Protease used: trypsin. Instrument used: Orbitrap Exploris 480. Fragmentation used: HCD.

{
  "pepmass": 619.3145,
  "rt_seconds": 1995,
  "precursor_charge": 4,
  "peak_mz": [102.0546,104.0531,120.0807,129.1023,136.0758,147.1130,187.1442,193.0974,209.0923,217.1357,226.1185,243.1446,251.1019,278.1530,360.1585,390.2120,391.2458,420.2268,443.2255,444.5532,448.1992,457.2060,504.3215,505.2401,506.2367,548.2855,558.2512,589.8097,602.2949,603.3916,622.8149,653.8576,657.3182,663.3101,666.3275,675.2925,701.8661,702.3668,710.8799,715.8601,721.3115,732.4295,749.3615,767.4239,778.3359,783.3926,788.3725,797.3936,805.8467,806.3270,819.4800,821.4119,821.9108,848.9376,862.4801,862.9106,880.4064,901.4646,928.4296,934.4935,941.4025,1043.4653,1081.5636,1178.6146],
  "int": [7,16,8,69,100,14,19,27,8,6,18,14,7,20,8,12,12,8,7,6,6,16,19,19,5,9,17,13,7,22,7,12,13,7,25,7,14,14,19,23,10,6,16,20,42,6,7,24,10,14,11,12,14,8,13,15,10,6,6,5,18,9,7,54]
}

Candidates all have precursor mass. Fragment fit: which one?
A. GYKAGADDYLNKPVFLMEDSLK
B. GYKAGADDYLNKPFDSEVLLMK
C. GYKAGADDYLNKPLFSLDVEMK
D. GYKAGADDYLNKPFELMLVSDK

Option B.

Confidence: 0.99
Assigned peaks:
- 102.0546: imm(E)
- 104.0531: imm(M)
- 120.0807: imm(F)
- 129.1023: y(1)-H2O
- 136.0758: imm(Y)
- 147.1130: y(1)
- 193.0974: a(2)
- 243.1446: internal-NK
- 278.1530: y(2)
- 360.1585: internal-PFD
- 420.2268: b(4)
- 504.3215: y(4)
- 548.2855: b(6)
- 589.8097: y(10)++
- 603.3916: y(5)
- 653.8576: y(11)++
- 663.3101: b(7)
- 701.8661: y(12)-H2O++
- 702.3668: y(12)-NH3++
- 710.8799: y(12)++
- 732.4295: y(6)
- 767.4239: y(13)++
- 778.3359: b(8)
- 862.9106: b(16)-H2O++
- 934.4935: y(8)
- 941.4025: b(9)
- 1081.5636: y(9)
- 1178.6146: y(10)